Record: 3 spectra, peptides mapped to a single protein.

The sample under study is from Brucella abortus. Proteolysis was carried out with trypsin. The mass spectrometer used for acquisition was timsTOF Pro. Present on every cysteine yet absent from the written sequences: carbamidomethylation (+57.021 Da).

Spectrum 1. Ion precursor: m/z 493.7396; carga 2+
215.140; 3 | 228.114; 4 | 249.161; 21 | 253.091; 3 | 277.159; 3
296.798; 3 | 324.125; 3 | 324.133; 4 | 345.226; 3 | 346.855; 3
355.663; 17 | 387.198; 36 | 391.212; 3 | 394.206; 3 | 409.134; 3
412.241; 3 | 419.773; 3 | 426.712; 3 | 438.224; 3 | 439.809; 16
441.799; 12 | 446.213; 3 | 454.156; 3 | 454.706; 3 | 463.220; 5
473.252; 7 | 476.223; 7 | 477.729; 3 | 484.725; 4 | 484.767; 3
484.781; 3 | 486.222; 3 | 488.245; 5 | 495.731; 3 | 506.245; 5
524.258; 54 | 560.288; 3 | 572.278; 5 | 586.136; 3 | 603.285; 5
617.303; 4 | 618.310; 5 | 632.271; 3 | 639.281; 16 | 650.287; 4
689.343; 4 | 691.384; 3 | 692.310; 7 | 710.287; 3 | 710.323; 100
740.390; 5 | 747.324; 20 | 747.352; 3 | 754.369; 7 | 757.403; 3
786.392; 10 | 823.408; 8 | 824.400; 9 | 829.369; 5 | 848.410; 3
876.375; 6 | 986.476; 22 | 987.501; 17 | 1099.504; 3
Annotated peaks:
387.20	y3
524.26	y4
639.28	y5
710.32	y6
355.66	y6++
823.41	y7
277.16	b2
463.22	b4
506.25	y4-H2O
692.31	y6-H2O
249.16	a2
484.73	p-H2O++
986.48	p
324.13	int ADH
Putative IDs:
  YIADHPDR (99%)

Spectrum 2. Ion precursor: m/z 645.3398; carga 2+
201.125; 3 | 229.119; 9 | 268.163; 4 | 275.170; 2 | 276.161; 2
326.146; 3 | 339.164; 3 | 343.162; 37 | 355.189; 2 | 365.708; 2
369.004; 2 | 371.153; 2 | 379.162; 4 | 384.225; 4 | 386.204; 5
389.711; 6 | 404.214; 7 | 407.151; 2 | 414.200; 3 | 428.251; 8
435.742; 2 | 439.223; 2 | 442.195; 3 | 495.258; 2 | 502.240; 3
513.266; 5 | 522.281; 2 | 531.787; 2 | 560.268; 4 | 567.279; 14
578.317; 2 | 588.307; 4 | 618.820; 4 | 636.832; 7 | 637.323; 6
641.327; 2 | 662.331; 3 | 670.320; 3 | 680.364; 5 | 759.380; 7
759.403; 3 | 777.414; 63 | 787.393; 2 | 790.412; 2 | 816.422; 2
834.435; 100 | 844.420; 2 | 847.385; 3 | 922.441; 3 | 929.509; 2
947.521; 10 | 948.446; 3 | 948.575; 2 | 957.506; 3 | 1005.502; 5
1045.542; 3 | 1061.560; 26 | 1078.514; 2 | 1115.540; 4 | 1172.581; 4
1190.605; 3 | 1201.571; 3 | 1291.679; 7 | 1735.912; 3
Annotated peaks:
275.17	y3
404.21	y4
567.28	y5
680.36	y6
777.41	y7
834.44	y8
947.52	y9
1061.56	y10
1190.61	y11
229.12	b2
343.16	b3
513.27	b5
386.20	y4-H2O
759.40	y7-H2O
816.42	y8-H2O
929.51	y9-H2O
522.28	y10-H2O++
439.22	b4-NH3
495.26	b5-H2O
201.13	a2
636.83	p-NH3++
414.20	int ENLG
560.27	int PLYEG
Putative IDs:
  VENLGPLYEGAK (99%)

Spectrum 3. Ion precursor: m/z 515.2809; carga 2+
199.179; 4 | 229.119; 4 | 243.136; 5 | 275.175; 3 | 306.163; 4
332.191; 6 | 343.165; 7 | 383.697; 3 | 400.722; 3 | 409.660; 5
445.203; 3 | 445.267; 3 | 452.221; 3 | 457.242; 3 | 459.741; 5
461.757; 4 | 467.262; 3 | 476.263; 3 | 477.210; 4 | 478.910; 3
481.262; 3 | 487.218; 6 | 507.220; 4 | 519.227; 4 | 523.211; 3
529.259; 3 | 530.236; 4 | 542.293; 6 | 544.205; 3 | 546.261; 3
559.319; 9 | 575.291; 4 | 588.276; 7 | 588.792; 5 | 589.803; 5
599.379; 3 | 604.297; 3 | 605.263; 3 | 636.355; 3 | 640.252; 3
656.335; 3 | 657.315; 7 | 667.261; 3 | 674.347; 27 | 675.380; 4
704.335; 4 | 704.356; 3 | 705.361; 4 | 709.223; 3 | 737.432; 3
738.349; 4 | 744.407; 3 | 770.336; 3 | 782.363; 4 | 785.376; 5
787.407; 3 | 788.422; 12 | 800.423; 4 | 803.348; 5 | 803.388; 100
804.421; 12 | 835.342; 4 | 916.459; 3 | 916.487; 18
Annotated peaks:
275.18	y2
332.19	y3
559.32	y5
674.35	y6
803.39	y7
916.49	y8
542.29	y5-NH3
656.34	y6-H2O
657.32	y6-NH3
785.38	y7-H2O
199.18	a2
Putative IDs:
  LIEDNLGQK (99%)

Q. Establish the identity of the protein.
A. Glycine betaine/L-proline ABC transporter, periplasmic glycine betaine-binding protein, hypothetical (BruAb2_0494, Q578M1).

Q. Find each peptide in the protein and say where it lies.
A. LIEDNLGQK (51-59), VENLGPLYEGAK (102-113), YIADHPDR (274-281).

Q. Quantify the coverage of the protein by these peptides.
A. Sequence coverage: 29/288 residues, 10%.